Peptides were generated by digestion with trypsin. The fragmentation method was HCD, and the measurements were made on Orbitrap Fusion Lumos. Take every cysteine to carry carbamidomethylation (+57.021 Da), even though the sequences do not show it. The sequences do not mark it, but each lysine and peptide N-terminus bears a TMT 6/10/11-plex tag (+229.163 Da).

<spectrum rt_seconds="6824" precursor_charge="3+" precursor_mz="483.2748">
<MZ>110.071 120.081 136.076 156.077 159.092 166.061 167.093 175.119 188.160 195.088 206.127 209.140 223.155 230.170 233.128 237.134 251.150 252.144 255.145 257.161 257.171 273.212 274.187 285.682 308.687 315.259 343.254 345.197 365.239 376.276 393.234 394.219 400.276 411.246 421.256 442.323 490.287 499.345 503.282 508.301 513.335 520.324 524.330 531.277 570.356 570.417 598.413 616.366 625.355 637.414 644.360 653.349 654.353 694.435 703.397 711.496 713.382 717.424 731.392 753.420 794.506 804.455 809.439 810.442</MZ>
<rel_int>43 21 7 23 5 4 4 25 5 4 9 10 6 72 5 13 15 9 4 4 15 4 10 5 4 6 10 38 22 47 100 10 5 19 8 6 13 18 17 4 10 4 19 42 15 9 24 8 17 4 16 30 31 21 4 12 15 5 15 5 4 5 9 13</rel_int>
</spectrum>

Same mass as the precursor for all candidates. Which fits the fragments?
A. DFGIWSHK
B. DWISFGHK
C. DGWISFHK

Answer: B
Matched ions (b and y): 4 for A, 11 for B and 4 for C.

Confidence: 99%
Identified fragments: 110.071 is immonium H, 120.081 is immonium F, 159.092 is immonium W, 230.170 is cleaved tag, 257.171 is y2^2, 285.682 is y3^2, 345.197 is b1, 376.276 is y1, 394.219 is y5-17^2, 503.282 is a2, 513.335 is y2, 531.277 is b2, 570.356 is y3, 616.366 is a3, 644.360 is b3, 703.397 is a4, 713.382 is b4-18, 717.424 is y4, 731.392 is b4, 804.455 is y5
Further peaks fit a co-eluting peptide: YPYVGILHVR [z=3] - 175.119 is y1, 274.187 is y2, 411.246 is y3, 490.287 is b2, 524.330 is y4, 637.414 is y5, 653.349 is b3, 694.435 is y6, 809.439 is b5